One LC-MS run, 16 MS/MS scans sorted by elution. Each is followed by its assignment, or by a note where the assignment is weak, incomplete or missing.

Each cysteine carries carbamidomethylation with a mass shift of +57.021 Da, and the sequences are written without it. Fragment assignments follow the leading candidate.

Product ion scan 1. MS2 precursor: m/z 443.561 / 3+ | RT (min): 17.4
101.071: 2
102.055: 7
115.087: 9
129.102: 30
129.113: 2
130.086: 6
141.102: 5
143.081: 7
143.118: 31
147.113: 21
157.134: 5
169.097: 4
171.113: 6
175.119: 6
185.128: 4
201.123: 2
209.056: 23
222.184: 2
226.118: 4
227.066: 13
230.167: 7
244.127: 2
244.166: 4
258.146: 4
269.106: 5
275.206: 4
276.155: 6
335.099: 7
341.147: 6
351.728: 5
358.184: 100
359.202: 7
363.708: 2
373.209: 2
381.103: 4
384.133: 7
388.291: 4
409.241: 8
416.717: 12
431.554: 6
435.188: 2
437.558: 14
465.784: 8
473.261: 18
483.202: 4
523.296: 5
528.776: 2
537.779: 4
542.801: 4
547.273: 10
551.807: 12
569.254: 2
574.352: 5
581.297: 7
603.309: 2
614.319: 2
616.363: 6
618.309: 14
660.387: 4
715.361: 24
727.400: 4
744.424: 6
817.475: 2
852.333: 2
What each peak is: 102.055 a1+, 129.102 y1-H2O+, 130.086 y1-NH3+, 147.113 y1+, 209.056 b2-H2O+, 227.066 b2+, 230.167 y4++, 275.206 y2+, 351.728 y6++, 381.103 b4-H2O+, 388.291 y3+, 409.241 y7++, 437.558 precursor-H2O+++, 465.784 y8++, 523.296 y9++, 542.801 y10-H2O++, 551.807 y10++, 574.352 y5+, 817.475 y7+, 852.333 b8-H2O+
Suggested sequence: EN(-nh3)GDIDKDALKK
Confidence: moderate, 75%
Could also be: none found

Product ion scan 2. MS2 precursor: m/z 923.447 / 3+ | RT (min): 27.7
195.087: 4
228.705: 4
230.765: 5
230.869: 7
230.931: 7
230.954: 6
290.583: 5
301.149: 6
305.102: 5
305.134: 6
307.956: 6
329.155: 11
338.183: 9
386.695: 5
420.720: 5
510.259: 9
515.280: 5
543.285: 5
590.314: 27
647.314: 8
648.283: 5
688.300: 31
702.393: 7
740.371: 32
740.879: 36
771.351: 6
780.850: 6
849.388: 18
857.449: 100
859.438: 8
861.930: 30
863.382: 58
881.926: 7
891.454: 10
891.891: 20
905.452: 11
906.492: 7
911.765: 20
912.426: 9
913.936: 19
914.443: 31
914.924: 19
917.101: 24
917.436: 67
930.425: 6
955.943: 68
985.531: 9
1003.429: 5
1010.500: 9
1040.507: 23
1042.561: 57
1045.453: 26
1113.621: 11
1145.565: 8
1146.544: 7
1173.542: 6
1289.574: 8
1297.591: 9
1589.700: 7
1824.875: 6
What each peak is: 195.087 internal HG, 329.155 b3+, 590.314 y11++, 647.314 y6+, 688.300 b6+, 740.371 y13++, 740.879 y13++ M+1, 857.449 y8+, 861.930 y15++, 863.382 b14++, 891.891 b15++, 912.426 b8-H2O+, 917.101 precursor-H2O+++, 917.436 precursor-NH3+++, 930.425 b8+, 955.943 b16++, 985.531 y9+, 1040.507 y18++, 1042.561 y10+, 1045.453 b9+, 1146.544 y20++, 1173.542 b10+
Suggested sequence: GRDFPDIEDKDNWHGKPLGAQSER at M+1
Confidence: very high, 99%
Could also be: none found
Monoisotopic mass: 2766.3110 Da
Protein's organism: Psylliodes chrysocephalus

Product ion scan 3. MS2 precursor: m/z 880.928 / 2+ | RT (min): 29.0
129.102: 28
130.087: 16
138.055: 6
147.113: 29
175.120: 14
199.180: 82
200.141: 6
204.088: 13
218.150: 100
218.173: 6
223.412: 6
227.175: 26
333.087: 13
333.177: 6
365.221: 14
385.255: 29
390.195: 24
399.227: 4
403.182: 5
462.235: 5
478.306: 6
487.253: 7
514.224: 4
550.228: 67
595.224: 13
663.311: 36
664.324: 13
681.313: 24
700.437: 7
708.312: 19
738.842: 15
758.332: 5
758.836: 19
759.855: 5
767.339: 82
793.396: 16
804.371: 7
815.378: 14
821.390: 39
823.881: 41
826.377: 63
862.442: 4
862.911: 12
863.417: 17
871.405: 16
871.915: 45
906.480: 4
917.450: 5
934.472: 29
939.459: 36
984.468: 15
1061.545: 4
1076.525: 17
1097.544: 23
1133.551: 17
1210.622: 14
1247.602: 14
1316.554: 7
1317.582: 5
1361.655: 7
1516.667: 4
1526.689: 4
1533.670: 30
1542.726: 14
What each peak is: 129.102 y1-H2O+, 130.087 y1-NH3+, 147.113 y1+, 199.180 a2+, 200.141 y2-H2O+, 218.150 y2+, 227.175 b2+, 333.087 internal CGD, 333.177 y3+, 390.195 y4+, 399.227 b4+, 550.228 y5+, 663.311 y6+, 681.313 y12++, 738.842 y13++, 758.332 y14-H2O++, 758.836 y14-NH3++, 767.339 y14++, 793.396 a8+, 804.371 b8-NH3+, 815.378 y15-NH3++, 821.390 b8+, 823.881 y15++, 826.377 y7+, 871.405 precursor-H2O++, 871.915 precursor-NH3++, 906.480 a9+, 917.450 b9-NH3+, 934.472 b9+, 939.459 y8+, 1076.525 y9+, 1097.544 b10+, 1133.551 y10+, 1210.622 b11+, 1247.602 y11+, 1516.667 y14-NH3+, 1533.670 y14+, 1542.726 b14+
Suggested sequence: IIGDNNGHIYICGDAK at M+1
Confidence: very high, 99%
Could also be: none found
Monoisotopic mass: 1758.8359 Da
Protein's organism: Psylliodes chrysocephalus

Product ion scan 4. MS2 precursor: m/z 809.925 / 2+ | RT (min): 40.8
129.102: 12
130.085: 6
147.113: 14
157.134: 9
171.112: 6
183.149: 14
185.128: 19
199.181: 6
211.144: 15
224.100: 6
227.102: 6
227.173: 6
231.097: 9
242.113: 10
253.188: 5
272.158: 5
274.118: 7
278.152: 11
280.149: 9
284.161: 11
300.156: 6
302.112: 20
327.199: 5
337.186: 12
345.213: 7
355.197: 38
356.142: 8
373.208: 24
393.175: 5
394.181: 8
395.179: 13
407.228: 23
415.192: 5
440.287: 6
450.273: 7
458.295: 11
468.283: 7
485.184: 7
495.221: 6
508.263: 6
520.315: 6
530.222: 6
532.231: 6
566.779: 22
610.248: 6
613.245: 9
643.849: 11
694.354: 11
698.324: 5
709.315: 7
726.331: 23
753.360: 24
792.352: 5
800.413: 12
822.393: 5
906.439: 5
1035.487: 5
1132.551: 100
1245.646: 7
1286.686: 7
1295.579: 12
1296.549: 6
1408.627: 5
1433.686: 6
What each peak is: 129.102 y1-H2O+, 130.085 y1-NH3+, 147.113 y1+, 157.134 a2+, 183.149 internal LP-CO, 185.128 b2+, 211.144 internal LP, 227.102 internal PE, 272.158 b3+, 345.213 a4+, 355.197 b4-H2O+, 373.208 b4+, 407.228 y3+, 468.283 b5-H2O+, 485.184 internal PEEE, 520.315 y4+, 566.779 y9++, 613.245 internal PEEEQ, 726.331 internal PEEEQL, 800.413 precursor-H2O++, 1132.551 y9+, 1245.646 y10+
Suggested sequence: IASTLPEEEQLPYK at M+1
Confidence: very high, 99%
Could also be: none found
Monoisotopic mass: 1616.8298 Da
Protein's organism: Psylliodes chrysocephalus

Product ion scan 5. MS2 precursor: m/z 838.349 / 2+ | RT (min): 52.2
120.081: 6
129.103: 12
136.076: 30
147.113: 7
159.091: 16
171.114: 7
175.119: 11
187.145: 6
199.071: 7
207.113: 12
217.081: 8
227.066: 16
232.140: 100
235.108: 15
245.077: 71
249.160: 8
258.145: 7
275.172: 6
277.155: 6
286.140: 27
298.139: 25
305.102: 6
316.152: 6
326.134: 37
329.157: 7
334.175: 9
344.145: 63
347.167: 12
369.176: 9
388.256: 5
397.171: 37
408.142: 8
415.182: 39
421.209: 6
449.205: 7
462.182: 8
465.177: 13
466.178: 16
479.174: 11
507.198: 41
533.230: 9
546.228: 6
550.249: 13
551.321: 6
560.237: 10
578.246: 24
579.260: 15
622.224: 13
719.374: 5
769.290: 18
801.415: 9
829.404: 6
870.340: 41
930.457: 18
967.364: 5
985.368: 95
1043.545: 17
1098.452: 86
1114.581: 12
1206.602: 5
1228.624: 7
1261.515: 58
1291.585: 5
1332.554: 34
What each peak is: 120.081 immonium F, 136.076 immonium Y, 171.114 internal VA, 175.119 y1+, 207.113 internal AY-CO, 217.081 a2+, 227.066 b2-H2O+, 232.140 y2+, 235.108 internal AY, 245.077 b2+, 249.160 internal YI-CO, 277.155 internal YI, 286.140 internal DVA, 316.152 a3+, 326.134 b3-H2O+, 329.157 y3-H2O+, 334.175 internal VAY, 344.145 b3+, 347.167 y3+, 397.171 b4-H2O+, 415.182 b4+, 449.205 internal DVAY, 479.174 internal DTFD, 507.198 y4+, 550.249 a5+, 560.237 b5-H2O+, 578.246 b5+, 622.224 y5+, 769.290 y6+, 870.340 y7+, 967.364 y8-H2O+, 985.368 y8+, 1098.452 y9+, 1261.515 y10+, 1332.554 y11+
Suggested sequence: EDVAYIDTFDCN(deam)GR
Confidence: very high, 99%
Could also be: none found
Monoisotopic mass: 1674.6832 Da
Protein's organism: Psylliodes chrysocephalus

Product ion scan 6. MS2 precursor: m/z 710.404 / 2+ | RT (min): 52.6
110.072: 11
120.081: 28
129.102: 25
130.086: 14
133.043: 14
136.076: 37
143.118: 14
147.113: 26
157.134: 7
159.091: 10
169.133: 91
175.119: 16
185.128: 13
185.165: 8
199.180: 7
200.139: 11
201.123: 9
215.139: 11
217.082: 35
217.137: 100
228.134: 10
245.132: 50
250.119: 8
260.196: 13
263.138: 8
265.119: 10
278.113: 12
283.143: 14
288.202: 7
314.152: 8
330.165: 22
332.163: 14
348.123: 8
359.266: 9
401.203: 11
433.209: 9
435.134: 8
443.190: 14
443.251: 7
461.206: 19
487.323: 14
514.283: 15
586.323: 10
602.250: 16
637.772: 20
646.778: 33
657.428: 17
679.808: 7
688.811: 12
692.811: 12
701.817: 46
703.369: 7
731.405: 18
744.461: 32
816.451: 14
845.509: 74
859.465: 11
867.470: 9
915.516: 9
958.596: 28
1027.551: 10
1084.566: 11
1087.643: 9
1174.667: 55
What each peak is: 129.102 y1-H2O+, 130.086 y1-NH3+, 147.113 y1+, 200.139 internal QV-CO, 215.139 internal IT, 217.082 internal SE, 217.137 a2+, 228.134 internal QV, 245.132 b2+, 260.196 y2+, 314.152 b3-H2O+, 330.165 internal SEI, 332.163 b3+, 348.123 internal MSE, 359.266 y3+, 433.209 a4+, 443.190 b4-H2O+, 461.206 b4+, 487.323 y4+, 657.428 y6+, 744.461 y7+, 845.509 y8+, 958.596 y9+, 1087.643 y10+, 1174.667 y11+
Suggested sequence: LMSEITSGIQVIK at M+1
Confidence: very high, 99%
Could also be: none found
Monoisotopic mass: 1417.7851 Da
Protein's organism: Psylliodes chrysocephalus

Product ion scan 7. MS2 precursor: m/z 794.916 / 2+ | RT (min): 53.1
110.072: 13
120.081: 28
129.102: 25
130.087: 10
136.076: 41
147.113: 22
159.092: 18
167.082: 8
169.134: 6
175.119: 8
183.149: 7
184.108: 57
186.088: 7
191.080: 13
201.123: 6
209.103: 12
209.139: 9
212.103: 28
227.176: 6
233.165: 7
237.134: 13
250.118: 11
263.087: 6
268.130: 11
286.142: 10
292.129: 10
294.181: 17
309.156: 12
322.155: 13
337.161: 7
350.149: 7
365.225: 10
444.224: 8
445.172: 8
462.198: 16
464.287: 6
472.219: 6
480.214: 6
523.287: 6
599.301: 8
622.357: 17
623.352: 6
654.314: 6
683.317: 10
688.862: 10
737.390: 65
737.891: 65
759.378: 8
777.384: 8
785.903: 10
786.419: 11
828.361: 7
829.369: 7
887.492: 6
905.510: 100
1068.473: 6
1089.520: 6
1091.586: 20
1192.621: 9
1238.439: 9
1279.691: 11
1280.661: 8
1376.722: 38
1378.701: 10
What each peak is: 120.081 immonium F, 129.102 y1-H2O+, 130.087 y1-NH3+, 147.113 y1+, 159.092 immonium W, 184.108 a2+, 201.123 internal TV, 212.103 b2+, 268.130 internal PST-H2O, 286.142 internal PST, 292.129 b3-NH3+, 294.181 y2+, 309.156 b3+, 464.287 y4+, 472.219 internal PSTW, 480.214 b5-NH3+, 622.357 y6+, 683.317 b6+, 688.862 y13++, 737.390 y14++, 737.891 y14++ M+1, 785.903 precursor-NH3++, 887.492 y9-H2O+, 905.510 y9+, 1091.586 y10+, 1376.722 y13+
Suggested sequence: NPPSTWPSVGTVAFK at M+1
Confidence: very high, 99%
Could also be: none found
Monoisotopic mass: 1586.8093 Da

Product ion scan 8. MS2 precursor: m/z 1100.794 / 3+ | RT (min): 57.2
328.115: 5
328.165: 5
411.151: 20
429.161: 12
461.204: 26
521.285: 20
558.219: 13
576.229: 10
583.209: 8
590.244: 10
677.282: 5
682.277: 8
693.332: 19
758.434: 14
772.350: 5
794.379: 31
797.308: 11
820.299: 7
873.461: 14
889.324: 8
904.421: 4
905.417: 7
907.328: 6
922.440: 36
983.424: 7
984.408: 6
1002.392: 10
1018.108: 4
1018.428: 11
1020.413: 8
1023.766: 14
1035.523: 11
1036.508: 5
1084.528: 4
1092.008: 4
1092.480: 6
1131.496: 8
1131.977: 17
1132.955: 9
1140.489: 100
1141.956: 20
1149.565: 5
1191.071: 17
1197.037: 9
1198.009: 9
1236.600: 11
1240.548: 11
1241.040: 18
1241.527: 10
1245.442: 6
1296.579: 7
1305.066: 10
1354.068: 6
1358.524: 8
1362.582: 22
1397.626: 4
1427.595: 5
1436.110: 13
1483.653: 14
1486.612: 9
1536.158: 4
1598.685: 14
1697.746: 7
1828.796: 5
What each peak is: 328.115 b3+, 411.151 b4-H2O+, 429.161 b4+, 461.204 internal DPTF, 521.285 y4+, 558.219 b5-H2O+, 576.229 b5+, 583.209 internal PGCHM, 590.244 internal PTFDE, 677.282 internal PTFDES, 682.277 internal PGCHMV, 693.332 y6+, 794.379 y7+, 820.299 b7+, 889.324 b8-H2O+, 904.421 y8-H2O+, 905.417 y8-NH3+, 907.328 b8+, 922.440 y8+, 983.424 y17++, 1002.392 b9-H2O+, 1020.413 b9+, 1035.523 y9+, 1131.977 y20-NH3++, 1140.489 y20++, 1149.565 y10+, 1197.037 y21++, 1236.600 y11+, 1240.548 y22++, 1241.040 y22++ M+1, 1305.066 y23++, 1354.068 y24-NH3++, 1362.582 y24++, 1427.595 y25-NH3++, 1436.110 y25++, 1483.653 y13+, 1598.685 y14+, 1697.746 y15+, 1828.796 y16+
Suggested sequence: DDPTFDESLPGCHMVDSCSNIQTGDQFAR at M+1
Confidence: very high, 99%
Could also be: none found
Monoisotopic mass: 3298.3601 Da
Protein's organism: Psylliodes chrysocephalus

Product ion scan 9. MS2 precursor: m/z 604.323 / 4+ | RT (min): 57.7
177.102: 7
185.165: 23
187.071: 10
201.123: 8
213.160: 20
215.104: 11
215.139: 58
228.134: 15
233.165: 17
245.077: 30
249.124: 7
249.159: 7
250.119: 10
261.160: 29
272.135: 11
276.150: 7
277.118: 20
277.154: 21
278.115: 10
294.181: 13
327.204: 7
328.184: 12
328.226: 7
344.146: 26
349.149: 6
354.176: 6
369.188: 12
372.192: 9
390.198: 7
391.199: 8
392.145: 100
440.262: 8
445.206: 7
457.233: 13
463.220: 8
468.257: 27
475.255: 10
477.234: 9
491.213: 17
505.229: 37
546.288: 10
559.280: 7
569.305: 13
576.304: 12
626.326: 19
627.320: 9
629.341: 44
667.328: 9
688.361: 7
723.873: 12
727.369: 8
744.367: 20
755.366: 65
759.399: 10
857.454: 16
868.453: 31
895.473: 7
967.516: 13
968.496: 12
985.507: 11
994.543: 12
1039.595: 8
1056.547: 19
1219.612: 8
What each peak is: 272.135 b2+, 276.150 b5-H2O++, 277.154 y2-NH3+, 294.181 y2+, 327.204 internal VLN, 349.149 internal NYA, 369.188 b3+, 391.199 internal LNY, 440.262 a4+, 468.257 b4+, 475.255 b9-H2O++, 569.305 b5+, 626.326 b6+, 629.341 y5+, 667.328 y11++, 723.873 y12++, 727.369 a7+, 744.367 y6+, 755.366 b7+, 857.454 y7+, 868.453 b8+, 967.516 b9+, 985.507 y8+, 1056.547 y9+, 1219.612 y10+
Suggested sequence: RDPVTGELVLNYAQIDPTHFK at M+1
Confidence: high, 90%
Could also be: none found
Monoisotopic mass: 2412.2438 Da
Protein's organism: Psylliodes chrysocephalus

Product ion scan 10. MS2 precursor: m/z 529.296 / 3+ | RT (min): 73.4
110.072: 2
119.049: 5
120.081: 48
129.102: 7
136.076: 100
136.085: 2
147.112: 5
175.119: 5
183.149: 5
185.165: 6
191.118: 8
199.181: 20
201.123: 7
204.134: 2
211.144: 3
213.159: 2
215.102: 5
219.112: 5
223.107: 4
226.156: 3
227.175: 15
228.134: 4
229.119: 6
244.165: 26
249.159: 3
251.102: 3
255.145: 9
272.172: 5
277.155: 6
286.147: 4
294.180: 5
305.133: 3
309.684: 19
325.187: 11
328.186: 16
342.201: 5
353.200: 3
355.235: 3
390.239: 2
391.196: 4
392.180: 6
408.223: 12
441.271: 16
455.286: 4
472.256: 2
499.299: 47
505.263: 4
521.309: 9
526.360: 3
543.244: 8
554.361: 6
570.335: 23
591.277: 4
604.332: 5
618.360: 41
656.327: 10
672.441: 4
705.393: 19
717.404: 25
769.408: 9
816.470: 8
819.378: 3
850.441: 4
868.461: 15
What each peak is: 120.081 immonium F, 129.102 y1-H2O+, 136.076 immonium Y, 147.112 y1+, 183.149 internal PI-CO, 185.165 internal LV-CO, 199.181 a2+, 201.123 internal DI-CO, 211.144 internal PI, 213.159 internal LV, 215.102 internal VD, 223.107 internal YS-CO, 227.175 b2+, 228.134 internal IN, 229.119 internal DI, 251.102 internal YS, 277.155 y2-NH3+, 294.180 y2+, 309.684 y5++, 325.187 internal PIN, 328.186 internal LVD, 353.200 y6++, 391.196 y3-NH3+, 392.180 internal DIY, 408.223 y3+, 441.271 b4+, 472.256 internal PINF, 521.309 y4+, 618.360 y5+, 705.393 y6+, 850.441 y7-H2O+, 868.461 y7+
Suggested sequence: ILVDIYYSPINFK at M+1
Confidence: very high, 99%
Could also be: none found
Monoisotopic mass: 1583.8599 Da
Protein's organism: Psylliodes chrysocephalus

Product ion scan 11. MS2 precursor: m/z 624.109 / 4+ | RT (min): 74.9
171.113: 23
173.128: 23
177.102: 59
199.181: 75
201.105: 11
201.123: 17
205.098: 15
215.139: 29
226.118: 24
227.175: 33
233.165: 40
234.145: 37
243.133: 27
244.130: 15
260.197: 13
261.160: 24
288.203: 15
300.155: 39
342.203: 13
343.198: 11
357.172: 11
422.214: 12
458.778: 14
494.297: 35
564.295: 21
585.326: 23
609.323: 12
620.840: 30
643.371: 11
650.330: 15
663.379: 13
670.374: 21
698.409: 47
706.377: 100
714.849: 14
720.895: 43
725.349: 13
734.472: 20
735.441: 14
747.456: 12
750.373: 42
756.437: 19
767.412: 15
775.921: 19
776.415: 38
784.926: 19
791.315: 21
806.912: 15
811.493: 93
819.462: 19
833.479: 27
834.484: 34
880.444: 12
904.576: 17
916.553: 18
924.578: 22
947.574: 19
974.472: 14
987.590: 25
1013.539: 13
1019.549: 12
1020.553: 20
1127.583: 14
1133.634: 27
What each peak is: 173.128 internal TV-CO, 199.181 a2+, 201.123 internal TV, 215.139 internal EL-CO, 227.175 b2+, 233.165 internal FI-CO, 234.145 y2+, 243.133 internal EL, 244.130 internal DK, 261.160 internal FI, 342.203 b3+, 343.198 internal DKV, 422.214 internal INGH, 494.297 y4+, 564.295 y10++, 609.323 y5+, 620.840 y11++, 670.374 y12++, 698.409 b6+, 706.377 y6+, 720.895 y13++, 775.921 y14-H2O++, 776.415 y14-NH3++, 784.926 y14++, 811.493 b7+, 819.462 y7+, 924.578 b8+, 1013.539 y9+, 1127.583 y10+, 1133.634 y20++
Suggested sequence: LIDKVELIQTVINGHIPDFISK at M+1
Confidence: very high, 99%
Could also be: none found
Monoisotopic mass: 2491.4050 Da
Protein's organism: Psylliodes chrysocephalus

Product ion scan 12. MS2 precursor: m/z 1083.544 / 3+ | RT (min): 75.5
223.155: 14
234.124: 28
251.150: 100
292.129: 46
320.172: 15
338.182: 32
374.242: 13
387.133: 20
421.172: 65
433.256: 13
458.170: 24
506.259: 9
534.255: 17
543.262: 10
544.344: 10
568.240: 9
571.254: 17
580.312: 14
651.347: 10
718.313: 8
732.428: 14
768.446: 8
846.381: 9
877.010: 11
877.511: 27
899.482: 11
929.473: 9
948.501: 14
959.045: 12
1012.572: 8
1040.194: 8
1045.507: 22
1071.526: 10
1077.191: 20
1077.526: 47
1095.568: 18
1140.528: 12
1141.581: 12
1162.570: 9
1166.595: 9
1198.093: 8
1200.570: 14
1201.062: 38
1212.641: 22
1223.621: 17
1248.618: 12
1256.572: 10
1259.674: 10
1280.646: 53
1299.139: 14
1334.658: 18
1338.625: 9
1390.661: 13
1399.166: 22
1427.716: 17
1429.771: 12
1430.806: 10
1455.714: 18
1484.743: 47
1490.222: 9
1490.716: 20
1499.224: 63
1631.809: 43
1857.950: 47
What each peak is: 223.155 a2+, 251.150 b2+, 320.172 b3-H2O+, 338.182 b3+, 433.256 b4-H2O+, 580.312 b5+, 651.347 b6+, 768.446 y6+, 899.482 y7+, 929.473 y17++, 1012.572 y8+, 1045.507 b22-NH3++, 1077.191 precursor-H2O+++, 1077.526 precursor-NH3+++, 1162.570 y22++, 1198.093 y23++, 1212.641 y10+, 1248.618 y24++, 1299.139 y25++, 1334.658 y26++, 1390.661 b14+, 1399.166 y27++, 1455.714 y28++, 1490.222 y29-H2O++, 1490.716 y29-NH3++, 1499.224 y29++, 1857.950 y17+
Suggested sequence: IHSIEATTAANSGHPSSSSSIAEIMSVLFFR at M+1
Confidence: high, 90%
Could also be: none found
Monoisotopic mass: 3246.5979 Da
Protein's organism: Psylliodes chrysocephalus

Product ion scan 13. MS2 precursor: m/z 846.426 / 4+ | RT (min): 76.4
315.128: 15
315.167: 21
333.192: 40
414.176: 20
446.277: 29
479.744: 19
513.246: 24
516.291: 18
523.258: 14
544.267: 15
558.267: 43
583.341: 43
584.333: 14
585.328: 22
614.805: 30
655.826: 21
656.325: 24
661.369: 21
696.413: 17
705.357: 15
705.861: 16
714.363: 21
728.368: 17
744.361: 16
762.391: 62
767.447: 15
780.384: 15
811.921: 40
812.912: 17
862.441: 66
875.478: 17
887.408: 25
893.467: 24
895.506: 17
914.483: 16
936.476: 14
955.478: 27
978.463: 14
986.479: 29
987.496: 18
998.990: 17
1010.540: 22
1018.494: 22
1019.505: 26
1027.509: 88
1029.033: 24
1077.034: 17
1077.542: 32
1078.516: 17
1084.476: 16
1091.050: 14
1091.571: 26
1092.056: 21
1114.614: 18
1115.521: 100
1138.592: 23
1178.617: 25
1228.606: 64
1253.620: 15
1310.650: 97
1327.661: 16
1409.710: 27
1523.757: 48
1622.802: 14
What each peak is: 315.128 b3+, 315.167 internal TVN, 333.192 y2+, 446.277 y3+, 558.267 b10++, 583.341 y4+, 614.805 b11++, 655.826 y11++, 656.325 y11++ M+1, 696.413 y5+, 705.357 y12++, 705.861 y12++ M+1, 762.391 y13++, 767.447 y6+, 811.921 y14++, 862.441 y15++, 887.408 b8+, 895.506 y7+, 955.478 y16++, 986.479 b9+, 998.990 y17++, 1010.540 y8+, 1018.494 y18-H2O++, 1027.509 y18++, 1077.034 y19++, 1077.542 y19++ M+1, 1115.521 b10+, 1138.592 y9+, 1228.606 b11+, 1253.620 y10+, 1310.650 y11+, 1327.661 b12+, 1409.710 y12+, 1523.757 y13+, 1622.802 y14+
Suggested sequence: AQDSLEKDVELVGSWTVNVGDQDQALHLWK at M+2
Confidence: very high, 99%
Could also be: none found
Monoisotopic mass: 3379.6684 Da
Protein's organism: Psylliodes chrysocephalus

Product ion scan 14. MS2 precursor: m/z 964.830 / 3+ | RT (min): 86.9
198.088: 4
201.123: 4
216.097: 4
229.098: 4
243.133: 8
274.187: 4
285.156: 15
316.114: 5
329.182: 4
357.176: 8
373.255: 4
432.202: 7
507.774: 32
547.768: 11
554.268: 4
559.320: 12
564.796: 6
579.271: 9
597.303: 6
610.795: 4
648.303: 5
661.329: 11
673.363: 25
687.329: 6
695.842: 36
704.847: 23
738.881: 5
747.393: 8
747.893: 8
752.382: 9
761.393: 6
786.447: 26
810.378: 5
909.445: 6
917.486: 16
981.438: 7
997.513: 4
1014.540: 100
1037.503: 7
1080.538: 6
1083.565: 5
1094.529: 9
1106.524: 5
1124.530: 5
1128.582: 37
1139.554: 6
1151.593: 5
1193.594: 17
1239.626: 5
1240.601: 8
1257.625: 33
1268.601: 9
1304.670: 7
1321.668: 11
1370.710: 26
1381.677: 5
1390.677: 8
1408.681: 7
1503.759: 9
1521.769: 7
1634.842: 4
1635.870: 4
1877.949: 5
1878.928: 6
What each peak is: 198.088 internal QS-H2O, 201.123 internal SI, 216.097 internal QS, 229.098 internal PM, 243.133 internal IE, 274.187 y2+, 285.156 b3+, 329.182 internal QSI, 357.176 internal IEN, 373.255 y3+, 507.774 y9++, 547.768 b10++, 559.320 y5+, 564.796 y10++, 597.303 b11++, 661.329 b12++, 673.363 y6+, 695.842 b13-H2O++, 704.847 b13++, 752.382 b14-H2O++, 761.393 b14++, 786.447 y7+, 917.486 y8+, 981.438 b9+, 997.513 y9-NH3+, 1014.540 y9+, 1094.529 b10+, 1128.582 y10+, 1193.594 b11+, 1239.626 y11-H2O+, 1240.601 y11-NH3+, 1257.625 y11+, 1370.710 y12+, 1390.677 b13-H2O+, 1408.681 b13+, 1503.759 b14-H2O+, 1521.769 b14+, 1634.842 b15+, 1877.949 b17+
Suggested sequence: LGNPDEFAHLVQSIIENPMLNGEVVR at M+1
Confidence: very high, 99%
Could also be: none found
Monoisotopic mass: 2890.4647 Da
Protein's organism: Psylliodes chrysocephalus

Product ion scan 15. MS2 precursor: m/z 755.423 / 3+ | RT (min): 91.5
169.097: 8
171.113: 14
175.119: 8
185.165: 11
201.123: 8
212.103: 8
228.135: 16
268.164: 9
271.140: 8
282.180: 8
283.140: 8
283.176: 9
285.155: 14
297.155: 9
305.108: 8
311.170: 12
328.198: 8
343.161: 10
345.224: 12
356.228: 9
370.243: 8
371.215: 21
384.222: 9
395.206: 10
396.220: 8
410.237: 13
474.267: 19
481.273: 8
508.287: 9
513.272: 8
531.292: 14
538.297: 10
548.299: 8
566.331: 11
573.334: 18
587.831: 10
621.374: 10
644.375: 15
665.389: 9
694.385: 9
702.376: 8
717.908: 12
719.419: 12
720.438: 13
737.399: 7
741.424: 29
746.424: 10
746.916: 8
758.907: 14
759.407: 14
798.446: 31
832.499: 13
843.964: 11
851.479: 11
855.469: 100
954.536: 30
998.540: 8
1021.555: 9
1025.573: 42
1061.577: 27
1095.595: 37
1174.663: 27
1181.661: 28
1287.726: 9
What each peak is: 175.119 y1+, 185.165 a2+, 395.206 y3+, 508.287 y4+, 548.299 y9++, 566.331 b7+, 621.374 y5+, 665.389 b8+, 720.438 y6+, 851.479 y7+, 998.540 y8+, 1021.555 b11+, 1095.595 y9+
Suggested sequence: IVGGAPAVLNEFPFMVILGYR at M+1
Confidence: high, 90%
Could also be: none found
Monoisotopic mass: 2262.2235 Da
Protein's organism: Psylliodes chrysocephalus

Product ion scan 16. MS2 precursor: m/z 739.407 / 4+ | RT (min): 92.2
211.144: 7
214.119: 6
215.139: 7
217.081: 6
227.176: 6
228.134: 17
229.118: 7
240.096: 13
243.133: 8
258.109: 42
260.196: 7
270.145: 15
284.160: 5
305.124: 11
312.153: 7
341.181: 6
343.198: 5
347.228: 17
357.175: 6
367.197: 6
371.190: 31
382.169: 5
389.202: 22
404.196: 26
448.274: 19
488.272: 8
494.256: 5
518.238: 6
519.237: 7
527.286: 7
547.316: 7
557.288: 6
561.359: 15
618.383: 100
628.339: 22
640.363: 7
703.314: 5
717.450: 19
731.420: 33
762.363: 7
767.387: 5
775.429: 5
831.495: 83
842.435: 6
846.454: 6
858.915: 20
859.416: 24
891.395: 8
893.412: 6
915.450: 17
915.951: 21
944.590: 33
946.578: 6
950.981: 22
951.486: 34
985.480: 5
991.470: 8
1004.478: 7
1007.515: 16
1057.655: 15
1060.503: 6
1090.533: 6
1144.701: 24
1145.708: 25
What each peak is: 214.119 internal NV, 215.139 internal LT, 217.081 internal TD, 227.176 internal LI, 228.134 internal NL, 243.133 internal LE, 258.109 b3-H2O+, 260.196 y2+, 347.228 y3+, 357.175 internal NLE, 371.190 b4-H2O+, 389.202 b4+, 448.274 y4+, 488.272 b5+, 527.286 b6-H2O+, 561.359 y5+, 618.383 y6+, 640.363 b7-H2O+, 717.450 y7+, 831.495 y8+, 944.590 y9+, 985.480 b10-H2O+, 1057.655 y10+, 1144.701 y11+, 1145.708 y11+ M+1
Suggested sequence: STSIVGLTDEFTNLESLSLINVGLTSLK at M+3
Confidence: high, 85%
Could also be: none found
Monoisotopic mass: 2950.5750 Da
Protein's organism: Psylliodes chrysocephalus

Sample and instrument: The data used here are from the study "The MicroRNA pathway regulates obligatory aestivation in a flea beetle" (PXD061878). Organism of origin: Psylliodes chrysocephalus. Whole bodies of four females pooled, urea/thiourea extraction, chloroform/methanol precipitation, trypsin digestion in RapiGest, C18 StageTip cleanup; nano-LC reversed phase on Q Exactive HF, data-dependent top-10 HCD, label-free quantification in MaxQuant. Recorded for this sample: material: whole body, adult females (pool of 4). Enzyme used for proteolysis: trypsin. Ions fragmented via HCD.